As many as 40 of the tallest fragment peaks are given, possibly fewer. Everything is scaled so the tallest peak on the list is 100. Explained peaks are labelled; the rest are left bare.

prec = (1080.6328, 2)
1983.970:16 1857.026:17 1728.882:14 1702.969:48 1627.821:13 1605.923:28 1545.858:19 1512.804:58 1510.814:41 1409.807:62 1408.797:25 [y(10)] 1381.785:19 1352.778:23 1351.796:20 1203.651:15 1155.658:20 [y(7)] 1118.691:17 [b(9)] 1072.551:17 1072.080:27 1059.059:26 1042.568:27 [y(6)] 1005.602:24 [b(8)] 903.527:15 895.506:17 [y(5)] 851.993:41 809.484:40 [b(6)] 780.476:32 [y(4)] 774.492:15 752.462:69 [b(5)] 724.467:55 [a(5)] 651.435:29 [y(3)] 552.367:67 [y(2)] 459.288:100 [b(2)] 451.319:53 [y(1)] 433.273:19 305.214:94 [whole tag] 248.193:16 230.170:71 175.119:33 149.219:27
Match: [TMTpro]-PGPPVGPVIFDEVTK[TMTpro], probability 99%
Calculated mass: 2159.2487 Da
Mass error: +1.1 ppm
Explained intensity: 49%
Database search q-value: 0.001
Protein match: Titin (Ttn, A2ASS6)
Residues: 18701-18715
Organism: Mus musculus
Measured neutral mass: 2159.251 Da
Order not fixed by the main ion series: P1-G2, P3-V5, P7-V8

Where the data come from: Organism of origin: Mus musculus. Sample conditions: strain: C57BL/6J; genotype: wild type; mixed in run: ages 6, 15, 24 and 30 months. Enzymatic digestion was performed using trypsin. Spectrometer: Orbitrap Fusion Lumos.